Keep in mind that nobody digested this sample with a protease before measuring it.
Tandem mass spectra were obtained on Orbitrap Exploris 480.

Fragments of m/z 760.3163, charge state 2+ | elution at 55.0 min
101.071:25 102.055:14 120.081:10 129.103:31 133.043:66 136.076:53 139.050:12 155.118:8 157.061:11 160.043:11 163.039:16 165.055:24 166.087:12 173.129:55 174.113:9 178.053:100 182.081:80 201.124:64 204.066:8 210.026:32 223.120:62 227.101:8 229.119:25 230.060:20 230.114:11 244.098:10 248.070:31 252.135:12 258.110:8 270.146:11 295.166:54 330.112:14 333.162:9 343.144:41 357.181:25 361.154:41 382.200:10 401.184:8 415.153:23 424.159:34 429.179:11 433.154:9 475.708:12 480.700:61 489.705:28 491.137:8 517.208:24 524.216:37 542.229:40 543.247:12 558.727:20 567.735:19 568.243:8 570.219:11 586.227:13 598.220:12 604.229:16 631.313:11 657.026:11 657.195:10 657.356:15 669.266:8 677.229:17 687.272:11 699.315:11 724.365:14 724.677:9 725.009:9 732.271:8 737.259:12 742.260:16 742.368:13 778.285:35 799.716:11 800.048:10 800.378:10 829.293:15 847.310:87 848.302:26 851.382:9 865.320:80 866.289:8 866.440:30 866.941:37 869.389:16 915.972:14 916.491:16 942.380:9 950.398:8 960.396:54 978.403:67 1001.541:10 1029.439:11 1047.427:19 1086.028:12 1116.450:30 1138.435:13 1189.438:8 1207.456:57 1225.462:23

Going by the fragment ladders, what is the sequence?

The 2+ precursor at m/z 760.3163 corresponds to a neutral mass of 1518.618 Da.

The y series is read from the C-terminus and starts from water plus a proton (19.018):
y1 182.081: +163.063 = Y
y2 295.166: +113.085 = L/I
y3 382.200: +87.034 = S
y4 542.229: +160.029 = C(+57.02)
From the final y ion to the full peptide (MH+): 977.40 = unidentified residues

We read the b series from the N-terminus, starting from a proton (1.007):
b2 229.119: +228.112 = tentatively D + L/I, or E + V, or M + P, order unknown
b3 357.181: +128.062 = Q
b4 517.208: +160.027 = C(+57.02)
b6 778.285: +261.077 = tentatively C(+57.02) + T, or M(+15.99) + N, order unknown
b7 865.320: +87.035 = S
b8 978.403: +113.083 = L/I
b9 1138.435: +160.032 = C(+57.02)
b10 1225.462: +87.027 = S
Delta mass, final b ion to full peptide (MH+ minus water): 276.15 = tentatively L/I + Y, order unknown

So far the sequence reads [228.112]QC[+57.0215][261.077]SLC[+57.0215]SLY, with masses in place of the unread parts. I and L are not distinguished.

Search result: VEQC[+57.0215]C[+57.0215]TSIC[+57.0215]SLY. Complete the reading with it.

Gap 228.112 -> VE (228.111)
Gap 261.077 -> C[+57.0215]T (261.078)
The peptide's calculated mass is 1518.615 Da.

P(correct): 0.99
Annotated peaks: 182.081: y1; 295.166: y2; 382.200: y3; 542.229: y4; 229.119: b2; 357.181: b3; 517.208: b4; 778.285: b6; 865.320: b7; 978.403: b8; 1138.435: b9; 1225.462: b10; 524.216: y4-H2O; 847.310: b7-H2O; 960.396: b8-H2O; 1207.456: b10-H2O; 201.124: a2; 343.144: internal SIC[+57.0215]-H2O; 361.154: internal SIC[+57.0215]; 101.071: imm Q; 102.055: imm E; 133.043: imm C(cam); 136.076: imm Y